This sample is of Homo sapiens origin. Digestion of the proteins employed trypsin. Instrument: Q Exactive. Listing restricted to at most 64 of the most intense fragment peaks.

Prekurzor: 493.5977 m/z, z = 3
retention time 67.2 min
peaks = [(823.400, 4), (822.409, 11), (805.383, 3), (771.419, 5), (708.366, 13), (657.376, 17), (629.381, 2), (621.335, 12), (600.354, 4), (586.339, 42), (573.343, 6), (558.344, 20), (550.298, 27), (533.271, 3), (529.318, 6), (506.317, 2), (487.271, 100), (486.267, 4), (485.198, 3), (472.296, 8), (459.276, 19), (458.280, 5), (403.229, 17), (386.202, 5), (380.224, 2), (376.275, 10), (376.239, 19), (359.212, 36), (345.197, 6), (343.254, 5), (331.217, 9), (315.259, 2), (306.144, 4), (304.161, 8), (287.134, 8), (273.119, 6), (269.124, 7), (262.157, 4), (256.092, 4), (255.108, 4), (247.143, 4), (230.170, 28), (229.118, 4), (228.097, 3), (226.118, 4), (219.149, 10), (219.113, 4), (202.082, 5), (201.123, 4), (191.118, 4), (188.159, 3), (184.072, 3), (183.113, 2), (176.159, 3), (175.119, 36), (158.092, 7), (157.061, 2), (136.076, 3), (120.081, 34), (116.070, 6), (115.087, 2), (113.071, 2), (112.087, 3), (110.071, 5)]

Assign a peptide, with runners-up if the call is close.
#1 [TMT6plex]-EQVANSAFVER - 0.99

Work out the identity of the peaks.
112.09 → Imm-R-NH3
120.08 → Imm-F
158.09 → y1-NH3
175.12 → y1
184.07 → internal-NS-H2O
191.12 → internal-AF-CO
201.12 → internal-VE-CO
202.08 → internal-NS
219.11 → internal-AF
219.15 → internal-FV-CO
229.12 → internal-VE
230.17 → tag ion
247.14 → internal-FV
255.11 → internal-ANS-H2O
273.12 → internal-ANS
287.13 → y2-NH3
304.16 → y2
306.14 → internal-SAF
331.22 → a1
359.21 → b1
386.20 → y3-NH3
403.23 → y3
459.28 → a2
487.27 → b2
533.27 → y4-NH3
550.30 → y4
558.34 → a3
586.34 → b3
621.34 → y5
629.38 → a4
657.38 → b4
708.37 → y6
771.42 → b5
805.38 → y7-NH3
822.41 → y7

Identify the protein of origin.
Heat shock protein HSP 90-beta (HSP90AB1, P08238), residues 492 to 502; it is shared, with other genes numbering 1.

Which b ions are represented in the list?
b1, b2, b3, b4 and b5.